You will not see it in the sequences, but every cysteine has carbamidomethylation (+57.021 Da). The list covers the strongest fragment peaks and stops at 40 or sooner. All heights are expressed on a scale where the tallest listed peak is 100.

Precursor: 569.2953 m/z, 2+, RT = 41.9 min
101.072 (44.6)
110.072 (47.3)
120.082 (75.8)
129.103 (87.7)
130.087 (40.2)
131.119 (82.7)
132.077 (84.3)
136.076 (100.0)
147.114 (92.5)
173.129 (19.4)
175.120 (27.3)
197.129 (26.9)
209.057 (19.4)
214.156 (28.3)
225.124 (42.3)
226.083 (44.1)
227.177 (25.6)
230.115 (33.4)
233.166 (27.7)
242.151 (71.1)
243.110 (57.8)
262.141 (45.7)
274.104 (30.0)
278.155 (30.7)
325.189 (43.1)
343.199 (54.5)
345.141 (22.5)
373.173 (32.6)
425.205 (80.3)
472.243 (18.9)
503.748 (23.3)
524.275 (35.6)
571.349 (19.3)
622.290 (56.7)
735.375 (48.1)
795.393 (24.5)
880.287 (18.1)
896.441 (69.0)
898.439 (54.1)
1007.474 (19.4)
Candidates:
#1 IQTGDVVYDK (0.99)
Formula: C50H80N12O18; Theoretical neutral mass: 1136.5714 Da; Precursor error: +4.1 ppm; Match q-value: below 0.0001; Species: Candida albicans; Measured neutral mass: 1136.576 Da; Residues the ladder does not order: I1-Q2, G4-V6
Labelled peaks:
y1+: 147.114
y2+: 262.141
y3+: 425.205
y4+: 524.275
y7+: 795.393
y8+: 896.441
b2+: 242.151
b3+: 343.199
y1-H2O+: 129.103
y1-NH3+: 130.087
y9-NH3+: 1007.474
y9-H2O++: 503.748
b2-NH3+: 225.124
b3-H2O+: 325.189
a2+: 214.156
int. QT: 230.115
int. TGD: 274.104
int. TGDV: 373.173
Imm-Q: 101.072
Imm-Y: 136.076

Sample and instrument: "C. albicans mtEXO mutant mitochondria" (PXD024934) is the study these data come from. Organism: Candida albicans. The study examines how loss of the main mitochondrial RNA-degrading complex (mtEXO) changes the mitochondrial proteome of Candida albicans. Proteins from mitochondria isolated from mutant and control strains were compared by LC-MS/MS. Sample details: material: isolated mitochondria; extract: FASP trypsin digest. Enzymatic digestion was performed using trypsin. Fragmentation: HCD; instrument: LTQ Orbitrap Elite.